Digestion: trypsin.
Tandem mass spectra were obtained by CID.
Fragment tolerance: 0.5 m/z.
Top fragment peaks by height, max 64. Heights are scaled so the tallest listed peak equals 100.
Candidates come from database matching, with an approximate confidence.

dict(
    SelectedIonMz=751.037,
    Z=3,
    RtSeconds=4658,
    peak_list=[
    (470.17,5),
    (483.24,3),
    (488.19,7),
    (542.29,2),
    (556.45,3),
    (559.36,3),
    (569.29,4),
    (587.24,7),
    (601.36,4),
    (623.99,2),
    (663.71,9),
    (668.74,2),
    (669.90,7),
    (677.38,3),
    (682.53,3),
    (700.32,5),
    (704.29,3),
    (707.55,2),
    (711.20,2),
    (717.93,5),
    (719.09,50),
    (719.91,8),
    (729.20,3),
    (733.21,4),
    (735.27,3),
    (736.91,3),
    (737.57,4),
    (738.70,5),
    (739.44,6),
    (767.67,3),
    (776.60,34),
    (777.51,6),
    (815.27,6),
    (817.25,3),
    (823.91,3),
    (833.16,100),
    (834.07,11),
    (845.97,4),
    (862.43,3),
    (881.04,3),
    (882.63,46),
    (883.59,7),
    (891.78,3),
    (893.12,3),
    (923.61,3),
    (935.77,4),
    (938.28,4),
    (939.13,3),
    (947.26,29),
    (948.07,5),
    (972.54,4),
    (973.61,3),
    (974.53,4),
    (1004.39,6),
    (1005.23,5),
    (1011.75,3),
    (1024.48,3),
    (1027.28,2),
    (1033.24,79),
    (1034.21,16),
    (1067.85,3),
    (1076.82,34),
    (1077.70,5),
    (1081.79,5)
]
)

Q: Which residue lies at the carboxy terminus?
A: That is lysine (K).

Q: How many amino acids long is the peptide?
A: The peptide is 20 residues long.

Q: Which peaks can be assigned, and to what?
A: y8 (974.53) | y12^2+ (719.09) | y13^2+ +D (776.60) | y14^2+ +I (833.16) | y15^2+ +V (882.63) | y16^2+ +E (947.26) | y18^2+ +GD (1033.24) | y19^2+ +S (1076.82) | b5 (488.19) | b6 +V (587.24) | b7 +I (700.32) | b8 +D (815.27)

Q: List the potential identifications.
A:
1. VSGDEVIDPVEHEFSAFVFK [0.99]